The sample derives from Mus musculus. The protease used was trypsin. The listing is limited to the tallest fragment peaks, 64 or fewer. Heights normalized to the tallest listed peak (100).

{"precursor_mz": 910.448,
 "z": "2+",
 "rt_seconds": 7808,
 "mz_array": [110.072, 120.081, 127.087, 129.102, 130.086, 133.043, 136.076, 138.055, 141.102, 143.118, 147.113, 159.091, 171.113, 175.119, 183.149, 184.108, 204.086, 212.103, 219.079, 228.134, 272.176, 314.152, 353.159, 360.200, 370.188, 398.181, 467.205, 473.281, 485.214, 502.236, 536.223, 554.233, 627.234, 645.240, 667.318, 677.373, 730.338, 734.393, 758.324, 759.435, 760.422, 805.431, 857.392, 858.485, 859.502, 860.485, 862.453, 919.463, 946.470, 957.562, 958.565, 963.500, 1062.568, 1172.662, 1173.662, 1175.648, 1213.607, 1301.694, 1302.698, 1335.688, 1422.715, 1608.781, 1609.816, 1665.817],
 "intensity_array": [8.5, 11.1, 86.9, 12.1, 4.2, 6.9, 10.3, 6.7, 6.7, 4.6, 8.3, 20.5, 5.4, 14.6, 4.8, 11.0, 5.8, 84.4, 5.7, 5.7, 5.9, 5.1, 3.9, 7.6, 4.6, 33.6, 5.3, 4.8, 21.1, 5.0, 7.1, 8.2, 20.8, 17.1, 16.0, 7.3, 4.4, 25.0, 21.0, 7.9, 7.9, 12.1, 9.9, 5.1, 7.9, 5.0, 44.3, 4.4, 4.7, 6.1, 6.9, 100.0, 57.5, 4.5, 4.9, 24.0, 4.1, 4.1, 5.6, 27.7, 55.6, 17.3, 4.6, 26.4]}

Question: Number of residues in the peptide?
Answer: Its length is 17 residues.

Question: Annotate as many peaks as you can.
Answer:
m/z 963.500: y10+
m/z 127.087: a1+
m/z 212.103: b2+
m/z 1062.568: y11+
m/z 1422.715: y14+
m/z 862.453: y9+
m/z 398.181: b3+
m/z 1335.688: y13+
m/z 1665.817: y16+
m/z 734.393: y7+
m/z 1175.648: y12+
m/z 485.214: b4+
m/z 758.324: b6+
m/z 627.234: b5-H2O+
m/z 159.091: immonium W
m/z 1608.781: y15+
m/z 645.240: b5+
m/z 175.119: y1+
m/z 805.431: y8+
m/z 120.081: immonium F
m/z 184.108: a2+
m/z 857.392: b7+
m/z 360.200: y3+
m/z 677.373: y6+
m/z 133.043: immonium C(cam)
m/z 171.113: int(LG)
m/z 467.205: b4-H2O+
m/z 473.281: y4+
m/z 946.470: y10-NH3+
m/z 370.188: a3+
m/z 143.118: int(LG-CO)
m/z 730.338: a6+

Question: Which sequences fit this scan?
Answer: [+57.0215]-PGWSC[+57.0215]LVTGAGGFLGQR, probability 90%

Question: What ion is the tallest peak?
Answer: m/z 963.500: y10+, the last 10 residues (TGAGGFLGQR), charge 1+.